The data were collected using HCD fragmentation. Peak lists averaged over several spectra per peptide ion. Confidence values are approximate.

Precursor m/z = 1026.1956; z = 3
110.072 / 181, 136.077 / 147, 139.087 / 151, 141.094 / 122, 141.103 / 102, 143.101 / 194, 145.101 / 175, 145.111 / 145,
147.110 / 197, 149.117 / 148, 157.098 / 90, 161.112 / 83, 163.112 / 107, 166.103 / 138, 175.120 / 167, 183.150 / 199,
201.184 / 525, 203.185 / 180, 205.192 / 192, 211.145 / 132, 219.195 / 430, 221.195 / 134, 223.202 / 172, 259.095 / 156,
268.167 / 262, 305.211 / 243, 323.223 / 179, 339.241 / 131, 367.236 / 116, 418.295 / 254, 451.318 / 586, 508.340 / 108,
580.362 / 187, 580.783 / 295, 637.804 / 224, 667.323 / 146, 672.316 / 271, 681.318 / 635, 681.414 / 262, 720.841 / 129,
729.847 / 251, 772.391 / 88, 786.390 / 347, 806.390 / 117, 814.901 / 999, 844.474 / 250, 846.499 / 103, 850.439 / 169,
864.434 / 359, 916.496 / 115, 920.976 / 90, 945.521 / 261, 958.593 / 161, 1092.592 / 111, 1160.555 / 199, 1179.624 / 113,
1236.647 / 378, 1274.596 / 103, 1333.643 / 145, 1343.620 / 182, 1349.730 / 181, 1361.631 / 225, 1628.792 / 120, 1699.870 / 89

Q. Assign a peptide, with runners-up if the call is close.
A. (itraq8)-YRYEEDNSPLGVIGSFTYTEK(itraq8)
Estimated probability: 99%

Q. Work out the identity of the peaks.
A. 136.077 -> imm. Y, 157.098 -> int GV, 183.150 -> int PL-CO, 211.145 -> int PL, 259.095 -> int EE, 268.167 -> int PLG, 305.211 -> cleaved tag, 367.236 -> int PLGV, 451.318 -> y1, 580.362 -> y2, 580.783 -> b6++, 637.804 -> b7++, 672.316 -> b8-H2O++, 681.318 -> b8++, 681.414 -> y3, 720.841 -> b9-H2O++, 729.847 -> b9++, 786.390 -> b10++, 806.390 -> b11-NH3++, 814.901 -> b11++, 844.474 -> y4, 864.434 -> b12++, 920.976 -> b13++, 945.521 -> y5, 1092.592 -> y6, 1160.555 -> b6, 1179.624 -> y7, 1236.647 -> y8, 1274.596 -> b7, 1333.643 -> a8, 1343.620 -> b8-H2O, 1349.730 -> y9, 1361.631 -> b8, 1628.792 -> b11

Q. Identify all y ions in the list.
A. y1, y2, y3, y4, y5, y6, y7, y8 and y9.

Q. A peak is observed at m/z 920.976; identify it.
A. Assignment for m/z 920.976: b13++, i.e. the first 13 residues (YRYEEDNSPLGVI), charge 2+.